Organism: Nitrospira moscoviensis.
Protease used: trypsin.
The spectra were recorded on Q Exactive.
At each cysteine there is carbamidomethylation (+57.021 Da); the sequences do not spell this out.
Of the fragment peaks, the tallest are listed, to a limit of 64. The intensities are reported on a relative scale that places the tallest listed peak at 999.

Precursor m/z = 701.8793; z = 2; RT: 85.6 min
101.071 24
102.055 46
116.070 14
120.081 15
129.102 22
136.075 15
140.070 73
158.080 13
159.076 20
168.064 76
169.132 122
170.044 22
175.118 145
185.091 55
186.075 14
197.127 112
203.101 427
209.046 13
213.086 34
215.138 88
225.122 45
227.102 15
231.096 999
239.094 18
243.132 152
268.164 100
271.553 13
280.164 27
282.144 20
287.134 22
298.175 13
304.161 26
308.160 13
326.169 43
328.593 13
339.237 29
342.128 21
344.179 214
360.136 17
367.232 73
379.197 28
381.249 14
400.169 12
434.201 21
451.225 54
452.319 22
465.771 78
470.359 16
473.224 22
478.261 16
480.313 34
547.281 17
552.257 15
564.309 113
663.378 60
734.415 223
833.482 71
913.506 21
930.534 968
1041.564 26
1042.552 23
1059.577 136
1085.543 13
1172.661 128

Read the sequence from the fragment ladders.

The precursor appears at m/z 701.8793 with charge 2+; its neutral mass is 1401.744 Da.

Reading the y ions from the C-terminus, with water plus a proton (19.018) as the start:
y1 175.118: +156.100 = R
y2 304.161: +129.043 = E
y3 451.225: +147.064 = F
y4 564.309: +113.084 = L/I
y5 663.378: +99.069 = V
y6 734.415: +71.037 = A
y7 833.482: +99.067 = V
y8 930.534: +97.052 = P
y9 1059.577: +129.043 = E
y10 1172.661: +113.084 = L/I
Gap from the last y ion to MH+: 230.09 = a gap (could be E + T, or M + V, in either order)

With a proton (1.007) as the starting point, the b ladder from the N-terminus reads:
b2 231.096: +230.089 = a gap (could be E + T, in either order)
b3 344.179: +113.083 = L/I
b4 473.224: +129.045 = E

From these steps alone: <gap 230.089>LEPVAVLFER. L stands for leucine or isoleucine, which have the same mass.

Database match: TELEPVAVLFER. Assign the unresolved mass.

The gap of 230.089 is TE, calculated 230.090.
Total: 1401.750 Da calculated, 1401.744 Da from the precursor.

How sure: 99%
Labelled peaks:
175.118,y1
304.161,y2
451.225,y3
564.309,y4
663.378,y5
734.415,y6
833.482,y7
930.534,y8
465.771,y8²⁺
1059.577,y9
1172.661,y10
231.096,b2
344.179,b3
473.224,b4
287.134,y2-NH3
434.201,y3-NH3
547.281,y4-NH3
913.506,y8-NH3
1041.564,y9-H2O
1042.552,y9-NH3
213.086,b2-H2O
326.169,b3-H2O
552.257,b5-H2O
203.101,a2
169.132,int PV-CO
197.127,int PV
215.138,int EL-CO
225.122,int EL-H2O
227.102,int EP
243.132,int EL
268.164,int PVA
367.232,int PVAV
480.313,int PVAVL
102.055,immonium E
120.081,immonium F